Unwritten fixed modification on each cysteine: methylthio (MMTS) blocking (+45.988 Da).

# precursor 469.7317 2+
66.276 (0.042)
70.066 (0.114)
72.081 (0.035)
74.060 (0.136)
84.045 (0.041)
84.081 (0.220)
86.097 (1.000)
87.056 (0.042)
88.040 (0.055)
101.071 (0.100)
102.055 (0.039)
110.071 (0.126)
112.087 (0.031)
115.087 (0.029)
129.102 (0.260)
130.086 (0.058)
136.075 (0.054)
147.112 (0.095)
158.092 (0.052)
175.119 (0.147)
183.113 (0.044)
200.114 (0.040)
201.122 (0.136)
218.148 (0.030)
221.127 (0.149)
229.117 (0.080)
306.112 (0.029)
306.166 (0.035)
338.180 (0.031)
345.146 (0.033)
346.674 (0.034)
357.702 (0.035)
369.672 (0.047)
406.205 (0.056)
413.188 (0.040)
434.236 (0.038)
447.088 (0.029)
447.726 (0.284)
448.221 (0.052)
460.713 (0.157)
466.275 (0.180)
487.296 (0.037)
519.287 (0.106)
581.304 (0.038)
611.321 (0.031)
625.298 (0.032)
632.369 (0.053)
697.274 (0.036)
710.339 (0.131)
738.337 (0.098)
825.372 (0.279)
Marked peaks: y1 +K 147.112; y3 +YR 466.275; y4 +D 581.304; y5 +E 710.339; y6 +D 825.372; y6++ 413.188; b2 +ID 229.117; y1-H2O 129.102; y1-NH3 130.086; y5-H2O++ 346.674; a2 201.122; E-H2O immonium 84.045; K-NH3 immonium 84.081; L/I immonium 86.097; D immonium 88.040; E immonium 102.055; R-NH3 immonium 112.087; Y immonium 136.075
Hits:
1. IDEDYRK	very high
Mods: none
Precursor mass error: -1.8 ppm
Bond coverage: 5 of 6
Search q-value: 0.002

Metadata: Source organism: Saccharomyces cerevisiae. Sample details: material: whole cell lysate, affinity pulldown eluate; medium: YPD; time: mid-exponential phase. Enzymatic digestion was performed using trypsin. The instrument in this experiment was Q Exactive.